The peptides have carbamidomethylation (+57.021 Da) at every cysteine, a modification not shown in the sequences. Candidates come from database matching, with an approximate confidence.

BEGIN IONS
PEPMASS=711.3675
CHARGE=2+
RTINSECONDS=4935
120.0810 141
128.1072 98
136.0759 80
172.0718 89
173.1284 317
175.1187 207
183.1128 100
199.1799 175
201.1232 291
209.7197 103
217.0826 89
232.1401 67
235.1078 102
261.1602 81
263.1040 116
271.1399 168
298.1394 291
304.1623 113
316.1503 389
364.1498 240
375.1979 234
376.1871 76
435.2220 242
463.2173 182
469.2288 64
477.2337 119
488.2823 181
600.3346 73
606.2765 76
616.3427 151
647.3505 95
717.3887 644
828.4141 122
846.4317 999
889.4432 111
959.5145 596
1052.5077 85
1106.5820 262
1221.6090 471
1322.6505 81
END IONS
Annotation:
846.4317	y7
717.3887	y6
959.5145	y8
1221.6090	y10
316.1503	b3
173.1284	a2
298.1394	b3-H2O
201.1232	b2
1106.5820	y9
435.2220	a4
364.1498	TDF internal
375.1979	y3
175.1187	y1
463.2173	b4
488.2823	y4
616.3427	y5
120.0810	immonium F
828.4141	y7-H2O
477.2337	TDFL internal
263.1040	DF internal
304.1623	y2
235.1078	DF-CO internal
183.1128	b2-H2O
217.0826	TD internal
261.1602	FL internal
1322.6505	y11
376.1871	DFL internal
Ranking:
1) VTDFLETQLAER | 0.99
Elemental formula: C62H100N16O22; Monoisotopic mass: 1420.7198 Da; Error: +0.4 ppm; Share of listed intensity explained: 84%; Cleavages seen: 11 of 11; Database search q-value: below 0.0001; Taxon: Liquorilactobacillus hordei; Measured neutral mass: 1420.720 Da

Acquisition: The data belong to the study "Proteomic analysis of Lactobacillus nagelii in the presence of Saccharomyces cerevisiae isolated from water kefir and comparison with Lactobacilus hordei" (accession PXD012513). Sample conditions: organism: Liquorilactobacillus hordei; strain: TMW 1.1822; material: whole culture cells; treatment: none (single culture); time: 10 hour; medium: water kefir medium. The peptides come from proteins digested with trypsin. Fragmentation was carried out by HCD, with Q Exactive HF as the instrument.